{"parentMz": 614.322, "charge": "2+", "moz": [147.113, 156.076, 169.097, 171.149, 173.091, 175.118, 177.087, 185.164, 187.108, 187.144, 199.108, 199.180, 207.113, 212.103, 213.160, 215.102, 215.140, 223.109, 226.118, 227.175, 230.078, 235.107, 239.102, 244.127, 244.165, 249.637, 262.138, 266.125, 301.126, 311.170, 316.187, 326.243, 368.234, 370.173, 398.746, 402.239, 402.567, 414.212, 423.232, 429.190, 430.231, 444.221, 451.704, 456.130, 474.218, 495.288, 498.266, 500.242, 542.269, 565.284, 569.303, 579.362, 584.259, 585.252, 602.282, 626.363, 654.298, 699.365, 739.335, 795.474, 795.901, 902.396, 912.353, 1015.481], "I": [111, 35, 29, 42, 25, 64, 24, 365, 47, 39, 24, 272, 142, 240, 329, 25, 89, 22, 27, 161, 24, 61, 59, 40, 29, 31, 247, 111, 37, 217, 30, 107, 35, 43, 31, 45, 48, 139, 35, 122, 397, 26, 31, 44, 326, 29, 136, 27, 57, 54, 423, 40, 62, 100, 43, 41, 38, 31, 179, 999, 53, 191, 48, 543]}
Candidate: VILYHQPDDK (0.99)
Mods: none
Molecular formula: C56H86N14O17
Theoretical neutral mass: 1226.6295 Da
Matched intensity: 41%
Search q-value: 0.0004
Precursor neutral mass: 1226.629 Da
Stretches of unproven order: V1-I2, P7-D8
Ion assignments: 1015.481 [y8], 185.164 [a2], 213.160 [b2], 474.218 [y4], 262.138 [y2], 902.396 [y7], 739.335 [y6], 414.212 [internal LYH], 429.190 [internal YHQ], 147.113 [y1], 326.243 [b3], 585.252 [y5-NH3], 584.259 [y5-H2O], 542.269 [internal LYHQ], 370.173 [y6^2+], 602.282 [y5], 626.363 [b5], 244.127 [y2-H2O], 451.704 [y7^2+]

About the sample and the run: Sample origin: Homo sapiens. The sample: strain: LS174T; material: colon epithelial cell line. Protein cleavage by trypsin. Acquisition was done on Q Exactive. Fragment m/z values are singly charged equivalents where a charge could be assigned, and as recorded otherwise.